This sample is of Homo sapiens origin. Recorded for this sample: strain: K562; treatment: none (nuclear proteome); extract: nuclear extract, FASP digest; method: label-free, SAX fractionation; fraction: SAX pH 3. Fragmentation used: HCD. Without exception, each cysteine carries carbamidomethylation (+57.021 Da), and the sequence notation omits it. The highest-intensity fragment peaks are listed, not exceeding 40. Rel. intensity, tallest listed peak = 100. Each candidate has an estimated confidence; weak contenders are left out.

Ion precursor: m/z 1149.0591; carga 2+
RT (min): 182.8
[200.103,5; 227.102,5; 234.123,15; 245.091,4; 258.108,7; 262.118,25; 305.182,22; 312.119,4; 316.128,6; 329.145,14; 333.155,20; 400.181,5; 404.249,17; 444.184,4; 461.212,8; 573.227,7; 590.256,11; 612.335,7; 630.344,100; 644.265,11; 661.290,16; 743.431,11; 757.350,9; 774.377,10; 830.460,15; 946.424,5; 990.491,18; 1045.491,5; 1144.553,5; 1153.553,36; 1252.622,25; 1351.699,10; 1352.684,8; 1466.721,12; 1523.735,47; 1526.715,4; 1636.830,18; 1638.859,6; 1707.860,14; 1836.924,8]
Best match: NFAQEALGDVVYCSLPEVGTK (0.99)
Theoretical neutral mass: 2296.1045 Da | Error: -0.4 ppm | Matched intensity: 95% | Bond coverage: 16 of 20 | Precursor neutral mass: 2296.104 Da
Labelled peaks: 200.103: internal AQ, 227.102: internal PE, 234.123: a2, 245.091: b2-NH3, 258.108: internal QE, 262.118: b2, 305.182: y3, 316.128: b3-NH3, 329.145: internal AQE, 333.155: b3, 400.181: internal AQEA, 404.249: y4, 444.184: b4-NH3, 461.212: b4, 573.227: b5-NH3, 590.256: b5, 612.335: y6-H2O, 630.344: y6, 644.265: b6-NH3, 661.290: b6, 743.431: y7, 757.350: b7-NH3, 774.377: b7, 830.460: y8, 946.424: b9, 990.491: y9, 1045.491: b10, 1144.553: b11, 1153.553: y10, 1252.622: y11, 1351.699: y12, 1466.721: y13, 1523.735: y14, 1636.830: y15, 1707.860: y16